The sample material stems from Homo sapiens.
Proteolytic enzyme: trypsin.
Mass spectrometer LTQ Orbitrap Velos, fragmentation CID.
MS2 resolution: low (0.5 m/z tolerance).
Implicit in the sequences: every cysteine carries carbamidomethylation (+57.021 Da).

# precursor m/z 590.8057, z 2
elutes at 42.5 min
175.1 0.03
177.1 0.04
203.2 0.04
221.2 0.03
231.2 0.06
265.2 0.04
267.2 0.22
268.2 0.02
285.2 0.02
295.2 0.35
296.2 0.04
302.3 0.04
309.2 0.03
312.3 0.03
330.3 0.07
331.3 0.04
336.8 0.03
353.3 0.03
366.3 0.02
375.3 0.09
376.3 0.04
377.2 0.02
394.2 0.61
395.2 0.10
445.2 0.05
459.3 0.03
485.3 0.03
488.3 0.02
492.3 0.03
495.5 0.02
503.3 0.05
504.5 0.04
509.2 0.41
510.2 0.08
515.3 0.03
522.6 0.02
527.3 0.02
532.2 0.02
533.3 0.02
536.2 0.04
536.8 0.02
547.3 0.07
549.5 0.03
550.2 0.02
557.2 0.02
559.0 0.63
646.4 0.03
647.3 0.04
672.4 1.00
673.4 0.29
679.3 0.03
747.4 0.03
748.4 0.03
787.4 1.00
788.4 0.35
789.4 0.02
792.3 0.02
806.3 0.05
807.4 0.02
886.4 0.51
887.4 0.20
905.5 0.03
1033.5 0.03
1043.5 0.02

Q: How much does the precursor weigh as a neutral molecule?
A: Take the m/z, subtract 1.00728, multiply what remains by 2, and you get 1179.597 Da.

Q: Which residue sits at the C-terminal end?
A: The residue is arginine (R).

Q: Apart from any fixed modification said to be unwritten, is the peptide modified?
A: Yes, oxidation on M1.

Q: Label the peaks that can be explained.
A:
- 175.1: y1
- 267.2: a2
- 295.2: b2
- 336.8: y6^2
- 375.3: y3
- 394.2: b3
- 395.2: b3 isotope
- 488.3: y4
- 509.2: b4
- 510.2: b4 isotope
- 672.4: y6
- 673.4: y6 isotope
- 787.4: y7
- 788.4: y7 isotope
- 806.3: b7
- 807.4: b7 isotope
- 886.4: y8
- 887.4: y8 isotope
- 1033.5: y9

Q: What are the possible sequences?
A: M[Oxidation]FVDPSLTVR
Confidence: 0.98

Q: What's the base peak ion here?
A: m/z 787.4 represents y7, namely the last 7 residues (DPSLTVR), charge 1+.

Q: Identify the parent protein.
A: Anterior gradient protein 2 homolog (AGR2, O95994), residues 129 to 138 (not unique: other genes encoding it, 1).

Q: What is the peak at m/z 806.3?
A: What appears at m/z 806.3 is b7, namely the first 7 residues (MFVDPSL), charge 1+.